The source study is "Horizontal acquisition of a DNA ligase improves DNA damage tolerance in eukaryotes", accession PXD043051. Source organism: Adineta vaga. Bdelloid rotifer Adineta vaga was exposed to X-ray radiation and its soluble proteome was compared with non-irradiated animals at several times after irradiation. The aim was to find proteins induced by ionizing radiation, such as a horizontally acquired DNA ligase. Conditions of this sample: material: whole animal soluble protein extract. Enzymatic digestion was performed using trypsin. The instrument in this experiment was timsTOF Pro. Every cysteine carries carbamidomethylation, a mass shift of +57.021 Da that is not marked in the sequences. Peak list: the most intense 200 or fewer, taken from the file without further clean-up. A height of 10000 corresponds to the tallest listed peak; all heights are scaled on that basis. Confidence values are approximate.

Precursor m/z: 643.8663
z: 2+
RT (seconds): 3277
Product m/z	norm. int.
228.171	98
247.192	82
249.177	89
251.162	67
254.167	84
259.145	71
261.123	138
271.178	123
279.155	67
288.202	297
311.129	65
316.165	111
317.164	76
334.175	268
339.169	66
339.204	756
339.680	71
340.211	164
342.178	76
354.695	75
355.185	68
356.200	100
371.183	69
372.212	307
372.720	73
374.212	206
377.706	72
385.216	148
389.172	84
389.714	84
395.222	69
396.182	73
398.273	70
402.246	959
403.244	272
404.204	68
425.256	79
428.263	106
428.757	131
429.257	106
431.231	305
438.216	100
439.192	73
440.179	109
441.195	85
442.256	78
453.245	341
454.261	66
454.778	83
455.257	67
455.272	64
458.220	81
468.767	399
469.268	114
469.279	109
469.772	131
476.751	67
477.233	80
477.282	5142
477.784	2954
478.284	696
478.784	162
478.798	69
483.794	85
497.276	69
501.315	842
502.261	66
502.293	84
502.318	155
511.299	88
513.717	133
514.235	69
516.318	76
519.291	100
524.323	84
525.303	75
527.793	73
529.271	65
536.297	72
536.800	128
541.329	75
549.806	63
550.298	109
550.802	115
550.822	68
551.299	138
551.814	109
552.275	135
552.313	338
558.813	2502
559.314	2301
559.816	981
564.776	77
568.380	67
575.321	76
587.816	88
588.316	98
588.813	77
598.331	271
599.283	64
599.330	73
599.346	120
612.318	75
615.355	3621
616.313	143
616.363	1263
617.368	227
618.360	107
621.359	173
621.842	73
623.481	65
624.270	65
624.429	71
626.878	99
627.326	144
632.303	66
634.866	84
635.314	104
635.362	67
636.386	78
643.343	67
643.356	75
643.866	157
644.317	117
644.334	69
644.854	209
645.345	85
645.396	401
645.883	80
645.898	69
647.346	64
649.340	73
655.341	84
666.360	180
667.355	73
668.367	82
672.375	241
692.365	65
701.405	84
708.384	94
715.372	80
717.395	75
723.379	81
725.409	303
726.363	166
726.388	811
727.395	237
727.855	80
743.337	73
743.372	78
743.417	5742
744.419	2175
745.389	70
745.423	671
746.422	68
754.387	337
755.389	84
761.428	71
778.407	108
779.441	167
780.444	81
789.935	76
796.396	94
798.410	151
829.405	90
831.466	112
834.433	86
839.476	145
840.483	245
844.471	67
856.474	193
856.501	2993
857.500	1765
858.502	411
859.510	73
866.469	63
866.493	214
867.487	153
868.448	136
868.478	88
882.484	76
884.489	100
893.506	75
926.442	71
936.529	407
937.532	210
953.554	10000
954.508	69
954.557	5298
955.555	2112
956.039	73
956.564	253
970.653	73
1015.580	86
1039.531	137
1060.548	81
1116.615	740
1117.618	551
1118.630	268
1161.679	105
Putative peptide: GIYPLQNVNIR
Probability: 99%
Calculated mass: 1285.7143 Da | Precursor error: +2.9 ppm | Intensity explained: 82% | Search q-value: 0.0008 | Precursor neutral mass: 1285.718 Da | Stretches of unproven order: G1-I2, I10-R11
Annotated peaks: 261.123 = internal YP, 271.178 = y_2-NH3, 288.202 = y_2, 316.165 = b_3-H2O, 334.175 = b_3, 339.204 = internal PLQ, 340.211 = internal PLQ 13C, 342.178 = internal QNV, 372.212 = y_6²⁺, 385.216 = y_3-NH3, 402.246 = y_3, 428.757 = y_7²⁺, 429.257 = y_7²⁺ 13C, 431.231 = b_4, 453.245 = internal PLQN, 468.767 = y_8-NH3²⁺, 469.268 = y_8-NH3²⁺ 13C, 469.772 = y_8-NH3²⁺ 13C2, 477.282 = y_8²⁺, 477.784 = y_8²⁺ 13C, 478.284 = y_8²⁺ 13C2, 478.784 = y_8²⁺ 13C3, 501.315 = y_4, 502.318 = y_4 13C, 550.298 = y_9-NH3²⁺, 550.802 = y_9-NH3²⁺ 13C, 551.299 = y_9-NH3²⁺ 13C2, 552.313 = internal PLQNV, 558.813 = y_9²⁺, 559.314 = y_9²⁺ 13C, 559.816 = y_9²⁺ 13C2, 598.331 = y_5-NH3, 599.330 = y_5-NH3 13C, 615.355 = y_5, 616.363 = y_5 13C, 617.368 = y_5 13C2, 634.866 = precursor-H2O²⁺, 635.362 = precursor-H2O²⁺ 13C, 643.866 = precursor²⁺, 655.341 = b_6-NH3, 666.360 = internal PLQNVN, 672.375 = b_6, 726.388 = y_6-NH3, 727.395 = y_6-NH3 13C, 743.417 = y_6, 744.419 = y_6 13C, 745.423 = y_6 13C2, 746.422 = y_6 13C3, 839.476 = y_7-NH3, 856.501 = y_7, 857.500 = y_7 13C, 858.502 = y_7 13C2, 859.510 = y_7 13C3, 868.448 = b_8-NH3, 936.529 = y_8-NH3, 937.532 = y_8-NH3 13C, 953.554 = y_8, 954.557 = y_8 13C, 955.555 = y_8 13C2, 956.564 = y_8 13C3, 1116.615 = y_9, 1117.618 = y_9 13C, 1118.630 = y_9 13C2